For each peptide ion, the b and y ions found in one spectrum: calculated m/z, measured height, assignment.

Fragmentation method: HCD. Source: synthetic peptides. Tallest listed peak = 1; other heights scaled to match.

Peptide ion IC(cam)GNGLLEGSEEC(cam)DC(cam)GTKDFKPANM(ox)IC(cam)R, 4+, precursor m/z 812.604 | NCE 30
1317.059=0.14 y22^2+
1267.592=0.08 y10
1260.517=0.24 y21^2+
1195.995=0.42 y20^2+
1167.484=0.11 y19^2+
1152.565=0.15 y9
1123.969=0.14 y18^2+
1059.447=0.17 y17^2+
1045.442=0.06 y27^3+
1005.497=0.06 y8
994.926=0.26 y16^2+
992.098=0.21 y26^3+
935.077=0.09 y24^3+
916.070=0.08 y23^3+
914.911=0.12 y15^2+
914.440=0.06 b9
878.375=0.80 y22^3+
877.402=1.00 y7
857.397=0.36 y14^2+
840.680=0.33 y21^3+
797.666=0.55 y20^3+
778.659=0.06 y19^3+
777.382=0.12 y13^2+
749.648=0.03 y18^3+
748.871=0.02 y12^2+
728.376=0.08 b7
709.312=0.09 y5
706.634=0.05 y17^3+
698.347=0.06 y11^2+
663.620=0.06 y16^3+
634.300=0.06 y10^2+
615.292=0.20 b6
610.276=0.03 y15^3+
595.269=0.02 y4
576.786=0.33 y9^2+
571.934=0.11 y14^3+
502.208=0.21 b5
448.234=0.03 y3
445.186=0.08 b4
439.205=0.44 y7^2+
335.150=0.03 y2
331.143=0.12 b3
274.122=0.53 b2
175.119=0.09 y1

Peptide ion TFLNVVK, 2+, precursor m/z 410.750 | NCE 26
719.445=0.21 y6
575.319=0.02 b5
572.377=1.00 y5
476.250=0.01 b4
459.293=0.17 y4
360.226=0.06 y6^2+
345.250=0.06 y3
249.123=0.20 b2
246.181=0.12 y2
147.113=0.07 y1

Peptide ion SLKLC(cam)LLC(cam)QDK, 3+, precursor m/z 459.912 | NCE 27
1049.512=0.05 y8
936.428=0.05 y7
828.501=0.02 b7
776.397=0.09 y6
715.417=0.38 b6
663.313=0.49 y5
645.849=0.11 y10^2+
602.333=0.45 b5
589.307=0.63 y9^2+
550.229=1.00 y4
468.717=0.01 y7^2+
442.302=0.05 b4
390.198=0.08 y3
388.702=0.01 y6^2+
358.212=0.04 b6^2+
332.160=0.07 y5^2+
329.218=0.02 b3
301.670=0.12 b5^2+
275.618=0.05 y4^2+
262.140=0.08 y2
201.123=0.09 b2
147.113=0.05 y1

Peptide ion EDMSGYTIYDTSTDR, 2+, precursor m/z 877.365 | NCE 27
1509.653=0.01 y13
1378.612=0.22 y12
1291.580=0.30 y11
1234.559=0.19 y10
1071.495=0.83 y9
1060.429=0.02 b9
970.448=0.47 y8
897.366=0.05 b8
857.364=1.00 y7
784.282=0.06 b7
755.330=0.06 y13^2+
694.300=0.33 y6
689.810=0.01 y12^2+
683.234=0.11 b6
579.273=0.20 y5
520.171=0.04 b5
478.226=0.11 y4
463.149=0.05 b4
391.194=0.03 y3
376.117=0.08 b3
290.146=0.03 y2
245.077=0.21 b2
175.119=0.06 y1

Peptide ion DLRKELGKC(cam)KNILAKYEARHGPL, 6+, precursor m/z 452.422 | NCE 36
942.479=0.27 y8
885.478=0.07 y15^2+
779.416=0.34 y7
728.409=0.20 b12^2+
684.393=0.13 y12^2+
671.867=0.19 b11^2+
652.360=0.09 y17^3+
650.373=0.45 y6
642.357=0.20 b5
633.352=0.12 y16^3+
627.851=0.31 y11^2+
614.845=0.52 b10^2+
579.336=0.18 y5
571.309=0.86 y10^2+
550.798=0.14 b9^2+
547.315=0.16 b14^3+
537.311=0.18 y14^3+
535.791=0.56 y9^2+
523.636=0.13 b13^3+
513.314=0.29 b4
494.612=0.13 y13^3+
485.942=0.56 b12^3+
471.743=0.88 y8^2+
470.782=0.20 b8^2+
448.247=0.67 b11^3+
423.235=0.22 y4
418.903=0.06 y11^3+
410.233=0.46 b10^3+
406.735=0.09 b7^2+
390.212=0.19 y7^2+
385.219=0.23 b3
381.209=0.15 y10^3+
378.224=0.21 b6^2+
367.534=0.05 b9^3+
325.690=0.33 y6^2+
321.682=0.36 b5^2+
286.176=0.27 y3
257.161=0.07 b4^2+
229.155=1.00 y2
229.118=0.09 b2
132.102=0.64 y1

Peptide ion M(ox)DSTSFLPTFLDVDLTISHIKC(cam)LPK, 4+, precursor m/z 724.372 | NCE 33
1424.793=0.18 y12
1309.766=0.16 y11
1196.682=0.29 y10
1095.634=0.20 y9
1049.074=0.32 y18^2+
1000.548=0.36 y17^2+
982.550=0.32 y8
950.024=0.48 y16^2+
895.518=0.18 y7
876.490=0.48 y15^2+
819.948=0.86 y14^2+
798.334=0.29 b7
762.434=0.38 y13^2+
758.459=0.12 y6
712.900=0.43 y12^2+
699.719=0.23 y18^3+
685.250=0.27 b6
655.387=0.30 y11^2+
645.375=0.32 y5
517.280=0.25 y4
357.250=0.18 y3
263.070=0.41 b2
244.166=1.00 y2
147.113=0.32 y1

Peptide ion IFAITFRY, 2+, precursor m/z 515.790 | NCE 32
917.488=0.32 y7
770.420=1.00 y6
699.382=0.27 y5
586.298=0.30 y4
485.251=0.06 y3
338.182=0.01 y2
332.197=0.12 b3
261.160=0.28 b2
182.081=0.01 y1

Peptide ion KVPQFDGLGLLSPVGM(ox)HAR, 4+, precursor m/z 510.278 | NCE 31
1055.588=0.07 b10
983.509=0.03 y9
942.504=0.21 b9
885.483=0.07 b8
870.425=0.18 y8
793.411=0.03 y15^2+
783.393=0.43 y7
772.399=0.30 b7
715.377=0.08 b6
686.340=0.13 y6
662.364=0.05 y13^2+
633.853=0.02 y12^2+
598.319=0.05 b17^3+
587.272=0.28 y5
577.311=0.23 y11^2+
548.800=0.08 y10^2+
528.298=0.03 b10^2+
492.258=0.43 y9^2+
453.282=0.10 b4
435.716=0.74 y8^2+
392.200=1.00 y7^2+
383.215=0.05 y3
343.674=0.07 y6^2+
261.803=0.05 y7^3+
246.156=0.02 y2
228.171=0.08 b2
175.119=0.10 y1

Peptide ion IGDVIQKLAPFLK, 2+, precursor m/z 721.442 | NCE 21
1295.772=0.21 b12
1057.677=0.41 y9
944.593=0.50 y8
938.567=0.92 b9
867.530=0.44 b8
816.534=0.28 y7
754.446=0.20 b7
688.439=0.44 y6
664.900=0.18 y12^2+
648.390=0.28 b12^2+
636.390=0.22 y11^2+
626.351=0.25 b6
591.848=0.21 b11^2+
578.876=0.62 y10^2+
575.355=0.56 y5
529.342=0.12 y9^2+
504.318=1.00 y4
498.292=0.30 b5
385.208=0.35 b4
286.140=0.07 b3
260.197=0.16 y2
147.113=0.23 y1

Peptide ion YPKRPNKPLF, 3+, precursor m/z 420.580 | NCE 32
999.610=0.02 y8
884.510=0.04 b7
871.515=0.03 y7
715.414=0.03 y6
548.835=1.00 y9^2+
547.827=0.08 b9^2+
545.319=0.01 b4
504.318=0.02 y4
500.309=0.25 y8^2+
491.285=0.04 b8^2+
442.759=0.07 b7^2+
436.261=0.03 y7^2+
376.223=0.14 y3
279.170=0.05 y2
261.123=0.03 b2
166.086=0.34 y1

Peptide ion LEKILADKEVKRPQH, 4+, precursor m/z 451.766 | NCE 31
893.495=0.15 y7
783.461=0.01 b7
781.462=0.01 y13^2+
764.453=0.16 y6
717.415=0.65 y12^2+
665.384=0.18 y5
660.873=1.00 y11^2+
604.331=0.69 y10^2+
597.397=0.03 b5
570.337=0.03 b10^2+
568.812=0.35 y9^2+
564.325=0.30 y14^3+
550.330=0.08 b14^3+
537.289=0.15 y4
521.311=0.73 y13^3+
520.803=0.03 b9^2+
511.299=0.43 y8^2+
484.313=0.15 b4
478.612=0.09 y12^3+
447.251=0.24 y7^2+
440.918=0.08 y11^3+
403.223=0.07 y10^3+
382.730=0.22 y6^2+
381.188=0.15 y3
379.544=0.07 y9^3+
371.229=0.20 b3
341.202=0.14 y8^3+
333.196=0.03 y5^2+
243.134=0.26 b2
156.077=0.91 y1

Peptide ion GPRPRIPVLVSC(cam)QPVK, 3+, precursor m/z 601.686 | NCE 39
1126.629=0.02 y10
986.626=0.02 b9
930.508=0.07 y8
828.972=0.02 b15^2+
817.424=0.07 y7
779.438=0.12 b14^2+
730.911=1.00 b13^2+
718.355=0.12 y6
677.421=0.02 b6
666.882=0.67 b12^2+
631.323=0.03 y5
586.867=0.75 b11^2+
543.351=0.56 b10^2+
515.292=0.03 y9^2+
493.817=0.55 b9^2+
437.275=0.12 b8^2+
343.234=0.32 y3
311.183=0.09 b3
282.672=0.15 b5^2+
246.181=0.11 y2
155.081=0.06 b2
147.113=0.52 y1

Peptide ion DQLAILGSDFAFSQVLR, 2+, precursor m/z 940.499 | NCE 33
1636.906=0.02 y15
1523.822=0.10 y14
1452.785=0.23 y13
1339.700=0.71 y12
1226.616=1.00 y11
1169.595=0.22 y10
1082.563=0.12 y9
967.536=0.26 y8
820.468=0.12 y7
749.430=0.11 y6
711.404=0.01 b7
654.382=0.04 b6
602.362=0.13 y5
541.298=0.22 b5
515.330=0.04 y4
428.214=0.76 b4
387.271=0.04 y3
357.177=0.76 b3
288.203=0.06 y2
244.093=0.71 b2
175.119=0.09 y1

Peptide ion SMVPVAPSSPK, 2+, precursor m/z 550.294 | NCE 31
881.509=0.06 y9
782.441=1.00 y8
685.388=0.10 y7
586.320=0.26 y6
515.282=0.23 y5
441.258=0.07 y9^2+
391.724=0.75 y8^2+
318.148=0.09 b3
244.166=0.04 y2
219.080=0.60 b2